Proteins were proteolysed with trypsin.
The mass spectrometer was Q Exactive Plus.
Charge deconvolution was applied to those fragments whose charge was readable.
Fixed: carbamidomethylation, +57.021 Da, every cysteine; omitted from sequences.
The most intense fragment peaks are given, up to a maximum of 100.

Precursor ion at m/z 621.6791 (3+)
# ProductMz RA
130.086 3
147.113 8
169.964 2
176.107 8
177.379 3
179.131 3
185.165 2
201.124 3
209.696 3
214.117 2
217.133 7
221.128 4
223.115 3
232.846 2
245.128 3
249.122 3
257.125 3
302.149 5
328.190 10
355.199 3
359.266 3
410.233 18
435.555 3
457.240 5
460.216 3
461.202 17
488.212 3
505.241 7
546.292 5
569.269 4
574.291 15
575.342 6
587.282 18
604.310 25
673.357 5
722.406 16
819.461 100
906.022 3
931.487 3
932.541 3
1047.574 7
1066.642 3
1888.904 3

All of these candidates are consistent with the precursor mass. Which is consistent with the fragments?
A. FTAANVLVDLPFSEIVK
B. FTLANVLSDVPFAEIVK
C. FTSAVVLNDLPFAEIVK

FTAANVLVDLPFSEIVK (A). Totals of matched b and y ions: 12 for A, 3 for B and 3 for C.

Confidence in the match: 0.99
Peaks accounted for: 147.113 y1 +K, 359.266 y3 +IV, 575.342 y5 +SE, 722.406 y6 +F, 819.461 y7 +P, 410.233 y7^2, 932.541 y8 +L, 1047.574 y9 +D, 249.122 b2 +FT, 505.241 b5 +AAN, 604.310 b6 +V, 931.487 b9 +LVD, 130.086 y1-17, 302.149 b3-18, 488.212 b5-17, 587.282 b6-17, 221.128 a2, 214.117 internal-NV, 217.133 internal-PF-28, 245.128 internal-PF, 257.125 internal-AAN, 461.202 internal-PFSE, 574.291 internal-PFSEI, 673.357 internal-PFSEIV